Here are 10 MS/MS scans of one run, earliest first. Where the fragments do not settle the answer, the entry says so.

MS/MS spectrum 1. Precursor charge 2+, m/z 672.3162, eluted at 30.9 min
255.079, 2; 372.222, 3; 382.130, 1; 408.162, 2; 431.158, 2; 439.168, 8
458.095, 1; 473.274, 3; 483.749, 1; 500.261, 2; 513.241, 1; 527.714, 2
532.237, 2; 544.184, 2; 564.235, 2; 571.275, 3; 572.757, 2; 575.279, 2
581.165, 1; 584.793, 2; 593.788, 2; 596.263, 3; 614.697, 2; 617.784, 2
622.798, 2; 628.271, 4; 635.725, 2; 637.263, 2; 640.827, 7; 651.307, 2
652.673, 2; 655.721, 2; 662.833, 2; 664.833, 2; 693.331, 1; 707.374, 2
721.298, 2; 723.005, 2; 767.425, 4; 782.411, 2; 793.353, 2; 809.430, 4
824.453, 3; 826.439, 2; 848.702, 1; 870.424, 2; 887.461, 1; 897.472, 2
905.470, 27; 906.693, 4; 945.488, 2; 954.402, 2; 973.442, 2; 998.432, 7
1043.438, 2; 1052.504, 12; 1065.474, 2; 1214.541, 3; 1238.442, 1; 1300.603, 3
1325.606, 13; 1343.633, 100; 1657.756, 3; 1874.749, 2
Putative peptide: M(diox)KM(ox)PTFSTPGAK, 40%; none of these, 60%
Precursor neutral mass: 1342.618 Da
Assigned peaks:
1343.633 p
905.470 y9
1052.504 y10
439.168 b3
372.222 y4
473.274 y5
707.374 y7
954.402 b8-H2O
637.263 b5
887.461 y9-H2O

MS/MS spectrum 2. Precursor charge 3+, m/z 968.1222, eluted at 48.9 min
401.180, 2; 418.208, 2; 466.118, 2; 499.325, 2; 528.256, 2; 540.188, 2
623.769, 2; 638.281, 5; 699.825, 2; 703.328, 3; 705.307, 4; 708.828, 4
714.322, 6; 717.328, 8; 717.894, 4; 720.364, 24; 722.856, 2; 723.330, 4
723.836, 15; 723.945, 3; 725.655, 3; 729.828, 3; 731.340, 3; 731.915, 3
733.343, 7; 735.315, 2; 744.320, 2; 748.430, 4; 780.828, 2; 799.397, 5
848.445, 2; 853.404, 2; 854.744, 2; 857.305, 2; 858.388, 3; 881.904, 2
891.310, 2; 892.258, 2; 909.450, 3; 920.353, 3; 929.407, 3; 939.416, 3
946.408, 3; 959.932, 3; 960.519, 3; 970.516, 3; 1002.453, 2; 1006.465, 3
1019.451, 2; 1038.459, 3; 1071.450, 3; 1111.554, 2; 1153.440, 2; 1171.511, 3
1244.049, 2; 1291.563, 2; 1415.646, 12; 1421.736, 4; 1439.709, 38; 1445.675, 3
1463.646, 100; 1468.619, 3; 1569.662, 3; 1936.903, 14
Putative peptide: no reliable match
Precursor neutral mass: 2901.345 Da

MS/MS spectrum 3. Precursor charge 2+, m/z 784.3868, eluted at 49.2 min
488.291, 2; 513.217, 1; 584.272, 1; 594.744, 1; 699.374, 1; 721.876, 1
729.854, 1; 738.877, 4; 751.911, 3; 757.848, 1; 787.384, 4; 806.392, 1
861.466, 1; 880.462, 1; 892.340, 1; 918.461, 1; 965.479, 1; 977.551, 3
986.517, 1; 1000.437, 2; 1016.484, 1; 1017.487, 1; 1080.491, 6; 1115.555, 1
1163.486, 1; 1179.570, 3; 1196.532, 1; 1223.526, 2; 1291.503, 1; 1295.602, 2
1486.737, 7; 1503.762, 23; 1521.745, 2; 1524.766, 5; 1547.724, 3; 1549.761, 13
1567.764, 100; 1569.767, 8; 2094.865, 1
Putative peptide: M(ox)QAFRIW(ox)DVNQK, 40%; none of these, 60%
Precursor neutral mass: 1566.759 Da
Assigned peaks:
1080.491 b8
787.384 y6-H2O
1179.570 b9
488.291 y4
965.479 b7
918.461 y7

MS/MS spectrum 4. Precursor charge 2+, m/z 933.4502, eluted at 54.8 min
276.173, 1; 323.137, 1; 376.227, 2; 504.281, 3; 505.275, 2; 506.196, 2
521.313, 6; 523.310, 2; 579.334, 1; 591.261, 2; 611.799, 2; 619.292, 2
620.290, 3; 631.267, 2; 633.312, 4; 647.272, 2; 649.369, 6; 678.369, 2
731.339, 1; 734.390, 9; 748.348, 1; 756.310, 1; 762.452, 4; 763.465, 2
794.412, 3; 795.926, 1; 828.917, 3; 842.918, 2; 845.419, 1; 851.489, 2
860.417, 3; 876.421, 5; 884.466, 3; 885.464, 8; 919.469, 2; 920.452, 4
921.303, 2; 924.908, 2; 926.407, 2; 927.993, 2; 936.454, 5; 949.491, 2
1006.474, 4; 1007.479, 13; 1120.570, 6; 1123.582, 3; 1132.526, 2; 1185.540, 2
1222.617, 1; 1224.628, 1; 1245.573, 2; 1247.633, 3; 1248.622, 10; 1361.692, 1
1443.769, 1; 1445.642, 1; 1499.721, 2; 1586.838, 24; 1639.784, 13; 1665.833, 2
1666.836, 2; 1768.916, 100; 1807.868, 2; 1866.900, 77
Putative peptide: IS(ph)PQIQLSGQTEQTQK, 75%; none of these, 25%
Precursor neutral mass: 1864.886 Da
Assigned peaks:
649.369 b6-H3PO4
521.313 b5-H3PO4
1006.474 y9
633.312 y5
762.452 b7-H3PO4
1247.633 y11
504.281 y4
884.466 p-H3PO4²⁺
860.417 b7
1132.526 b10
619.292 b5
506.196 b4

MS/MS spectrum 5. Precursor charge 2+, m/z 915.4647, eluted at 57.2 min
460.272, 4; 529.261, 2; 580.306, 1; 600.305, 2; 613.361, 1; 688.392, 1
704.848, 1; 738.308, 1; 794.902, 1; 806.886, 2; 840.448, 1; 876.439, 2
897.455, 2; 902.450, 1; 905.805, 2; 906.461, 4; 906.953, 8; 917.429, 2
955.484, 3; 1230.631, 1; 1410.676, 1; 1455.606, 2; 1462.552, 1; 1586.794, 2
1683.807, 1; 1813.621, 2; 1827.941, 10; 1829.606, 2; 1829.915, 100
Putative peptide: KDVDAAYLNKVELEAK + an aluminium ion in place of three protons (+23.958 Da) (site open), 75%; none of these, 25%
Precursor neutral mass: 1828.915 Da
Assigned peaks:
1829.915 p
906.953 p-NH3²⁺
906.461 p-H2O²⁺
460.272 y4
600.305 b6
1586.794 y14
876.439 b8
806.886 b14²⁺
529.261 b5
840.448 y7
1683.807 b15
1230.631 y10

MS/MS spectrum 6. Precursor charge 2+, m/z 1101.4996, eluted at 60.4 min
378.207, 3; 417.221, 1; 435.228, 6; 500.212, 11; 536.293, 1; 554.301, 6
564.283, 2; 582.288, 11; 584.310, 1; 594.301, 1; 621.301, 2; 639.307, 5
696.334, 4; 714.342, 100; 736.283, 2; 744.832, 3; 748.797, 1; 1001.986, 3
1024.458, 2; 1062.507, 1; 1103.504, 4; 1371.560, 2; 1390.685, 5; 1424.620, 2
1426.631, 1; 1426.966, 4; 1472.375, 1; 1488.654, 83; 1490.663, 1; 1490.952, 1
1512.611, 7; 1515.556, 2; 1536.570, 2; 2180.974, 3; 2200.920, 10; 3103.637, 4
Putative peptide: no reliable match
Precursor neutral mass: 2200.985 Da

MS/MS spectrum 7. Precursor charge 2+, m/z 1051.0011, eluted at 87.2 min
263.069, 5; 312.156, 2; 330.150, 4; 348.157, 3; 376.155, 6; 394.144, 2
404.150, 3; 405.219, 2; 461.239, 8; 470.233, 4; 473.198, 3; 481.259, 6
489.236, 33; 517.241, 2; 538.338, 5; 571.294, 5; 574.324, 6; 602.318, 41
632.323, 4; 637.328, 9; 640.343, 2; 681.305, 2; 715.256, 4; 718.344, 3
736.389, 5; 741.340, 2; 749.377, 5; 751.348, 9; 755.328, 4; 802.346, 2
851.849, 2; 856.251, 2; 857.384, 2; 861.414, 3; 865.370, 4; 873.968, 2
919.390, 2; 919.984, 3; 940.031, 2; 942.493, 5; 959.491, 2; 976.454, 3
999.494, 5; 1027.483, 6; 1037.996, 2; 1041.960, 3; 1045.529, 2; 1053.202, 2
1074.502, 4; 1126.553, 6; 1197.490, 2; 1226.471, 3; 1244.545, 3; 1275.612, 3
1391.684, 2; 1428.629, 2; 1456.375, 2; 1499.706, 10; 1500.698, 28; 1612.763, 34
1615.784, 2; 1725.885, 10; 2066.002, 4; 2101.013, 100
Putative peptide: DM(ox)IILPEM(diox)VGSMVGVYNGK, 30%; DM(ox)IILPEMVGSM(diox)VGVYNGK, 10%; none of these, 60%
The site of the modification is ambiguous.
Precursor neutral mass: 2099.988 Da
Assigned peaks, taking the likeliest candidate:
602.318 b5
1612.763 y15
489.236 b4
1725.885 y16
1499.706 y14
637.328 y6
461.239 a4
376.155 b3
574.324 a5
263.069 b2
736.389 y7
919.984 y17²⁺
348.157 a3
312.156 b3-CH4SO
741.340 y14-H2O²⁺

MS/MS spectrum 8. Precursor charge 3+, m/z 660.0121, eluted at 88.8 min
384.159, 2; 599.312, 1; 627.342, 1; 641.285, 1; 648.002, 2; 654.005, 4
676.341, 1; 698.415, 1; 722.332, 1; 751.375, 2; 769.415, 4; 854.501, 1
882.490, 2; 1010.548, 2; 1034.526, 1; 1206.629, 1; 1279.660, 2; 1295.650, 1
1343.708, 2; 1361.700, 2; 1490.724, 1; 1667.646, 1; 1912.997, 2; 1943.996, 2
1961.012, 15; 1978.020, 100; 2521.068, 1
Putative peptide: RVELEAALQQAKEELAR with an aluminium ion in place of three protons (+23.958 Da); the site is not settled, 40%; none of these, 60%
Precursor neutral mass: 1977.014 Da
Assigned peaks:
1978.020 p
769.415 b7
654.005 p-H2O³⁺
882.490 b8
1010.548 b9
751.375 y6-H2O
854.501 a8
1490.724 b13
676.341 y12²⁺
641.285 y5
627.342 b5

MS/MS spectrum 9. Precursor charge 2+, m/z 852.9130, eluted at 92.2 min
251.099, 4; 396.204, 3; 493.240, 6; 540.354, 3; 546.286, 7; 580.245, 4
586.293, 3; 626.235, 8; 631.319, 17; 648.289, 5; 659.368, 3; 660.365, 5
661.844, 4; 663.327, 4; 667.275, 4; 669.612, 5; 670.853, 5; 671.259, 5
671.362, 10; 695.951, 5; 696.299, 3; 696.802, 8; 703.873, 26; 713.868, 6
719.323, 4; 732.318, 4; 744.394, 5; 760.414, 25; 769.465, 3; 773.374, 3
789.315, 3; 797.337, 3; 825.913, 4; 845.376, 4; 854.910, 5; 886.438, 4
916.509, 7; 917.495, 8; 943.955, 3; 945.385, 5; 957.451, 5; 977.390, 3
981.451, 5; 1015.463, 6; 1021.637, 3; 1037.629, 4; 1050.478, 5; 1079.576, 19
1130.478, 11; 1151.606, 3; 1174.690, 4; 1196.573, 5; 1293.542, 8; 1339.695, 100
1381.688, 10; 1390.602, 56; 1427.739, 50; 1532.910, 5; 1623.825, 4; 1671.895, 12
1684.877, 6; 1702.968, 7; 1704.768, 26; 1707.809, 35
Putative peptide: DYSPYYK(fo)TIEELR, 90%
Modifications: formylation on K7
Precursor error: +4.2 ppm
Matched intensity: 30%
From protein: Keratin, type I cytoskeletal 13 (KRT13, P13646)
Residues: 151-163
Precursor neutral mass: 1703.811 Da
Assigned peaks:
1339.695 y10
760.414 y6
1079.576 y8
626.235 b5
916.509 y7
546.286 y4
713.868 y11²⁺
945.385 b7
661.844 y10-NH3²⁺
251.099 a2
659.368 y5
789.315 b6

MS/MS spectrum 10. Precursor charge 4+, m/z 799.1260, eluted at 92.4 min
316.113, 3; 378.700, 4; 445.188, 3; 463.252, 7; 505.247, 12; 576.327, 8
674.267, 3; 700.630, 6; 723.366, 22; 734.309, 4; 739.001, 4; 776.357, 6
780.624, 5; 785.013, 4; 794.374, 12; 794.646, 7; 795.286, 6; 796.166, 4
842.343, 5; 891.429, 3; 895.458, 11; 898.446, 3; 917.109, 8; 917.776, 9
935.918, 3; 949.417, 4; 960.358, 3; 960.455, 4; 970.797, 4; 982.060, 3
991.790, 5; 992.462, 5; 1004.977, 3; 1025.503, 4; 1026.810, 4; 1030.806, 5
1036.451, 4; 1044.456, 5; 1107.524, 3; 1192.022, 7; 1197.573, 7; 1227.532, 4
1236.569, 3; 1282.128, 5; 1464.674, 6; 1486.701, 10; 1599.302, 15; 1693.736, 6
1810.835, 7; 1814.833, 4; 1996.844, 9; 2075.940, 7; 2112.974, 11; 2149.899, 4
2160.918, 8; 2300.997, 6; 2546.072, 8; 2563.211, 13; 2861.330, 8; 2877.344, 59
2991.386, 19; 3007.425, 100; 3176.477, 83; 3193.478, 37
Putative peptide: DAEEWFHTKS(-h2o)AELNKEVSTNTAM(ox)IQTSK, 15%; DAEEWFHTKSAELNKE(-h2o)VSTNTAM(ox)IQTSK, 10%; DAEEWFHTKSAE(-h2o)LNKEVSTNTAM(ox)IQTSK, 10%; none of these, 65%
The site of the modification is ambiguous.
Precursor neutral mass: 3192.475 Da
Assigned peaks, taking the likeliest candidate:
3007.425 y26
3193.478 p
723.366 y6
505.247 y9²⁺
895.458 y8
576.327 y5
917.109 y24³⁺
2861.330 y25-NH3
1192.022 b21-NH3²⁺
794.646 p-H2O⁴⁺
463.252 y4
1197.573 y11
992.462 y9-NH3
1282.128 y23²⁺
1025.503 y19²⁺
949.417 b16²⁺
1026.810 y27³⁺
1227.532 b22-NH3²⁺
316.113 b3

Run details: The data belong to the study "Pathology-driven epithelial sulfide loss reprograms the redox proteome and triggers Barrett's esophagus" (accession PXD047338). Sample species: Homo sapiens. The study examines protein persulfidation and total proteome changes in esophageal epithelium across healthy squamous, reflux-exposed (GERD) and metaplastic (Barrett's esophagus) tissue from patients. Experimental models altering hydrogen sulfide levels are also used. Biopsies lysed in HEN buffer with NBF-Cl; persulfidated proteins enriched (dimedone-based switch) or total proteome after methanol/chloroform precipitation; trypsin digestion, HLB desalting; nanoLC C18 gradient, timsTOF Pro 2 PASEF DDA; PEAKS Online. Recorded for this sample: material: esophageal biopsy. Proteins were proteolysed with trypsin. Instrument = timsTOF Pro 2.